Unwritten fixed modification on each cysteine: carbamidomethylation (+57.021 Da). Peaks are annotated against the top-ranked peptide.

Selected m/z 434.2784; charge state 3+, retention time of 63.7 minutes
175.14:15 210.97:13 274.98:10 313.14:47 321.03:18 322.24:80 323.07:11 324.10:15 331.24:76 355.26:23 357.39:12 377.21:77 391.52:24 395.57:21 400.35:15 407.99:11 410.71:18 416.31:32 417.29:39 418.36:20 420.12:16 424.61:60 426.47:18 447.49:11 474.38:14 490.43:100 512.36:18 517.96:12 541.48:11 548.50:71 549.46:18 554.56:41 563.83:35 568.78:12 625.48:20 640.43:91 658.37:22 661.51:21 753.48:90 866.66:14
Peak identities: y1 +R at 175.14; y2 +F at 322.24; y4 +IL at 548.50; y4(2+) at 274.98; y5 +I at 661.51; y5(2+) at 331.24; b3 +KLA at 313.14; b5 +PM at 541.48; b6 +V at 640.43; b6(2+) at 321.03; b7 +I at 753.48; b7(2+) at 377.21; b8 +I at 866.66; b9(2+) +L at 490.43; b10(2+) +F at 563.83; y3-H2O at 417.29; y4 isotope at 549.46
Best hit: KLAPMVIILFR
Estimated probability: 99%
Other possibilities: -
Modified residues: none
Elemental formula: C63H109N15O12S
Theoretical neutral mass: 1299.8101 Da
Share of listed intensity explained: 64%
Cleavages seen: 7 of 10
Neutral mass: 1299.813 Da
Peptide ends: one end was not made by the enzyme

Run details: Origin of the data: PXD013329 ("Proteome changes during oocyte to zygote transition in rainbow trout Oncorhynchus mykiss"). This sample is of Oncorhynchus mykiss origin. Sample details: material: egg; extract: 1% SDS lysate, in-gel trypsin digest. Proteolysis: trypsin. Acquisition: CID on LTQ Orbitrap Elite. The fragment scans are low resolution (about ±0.5 m/z).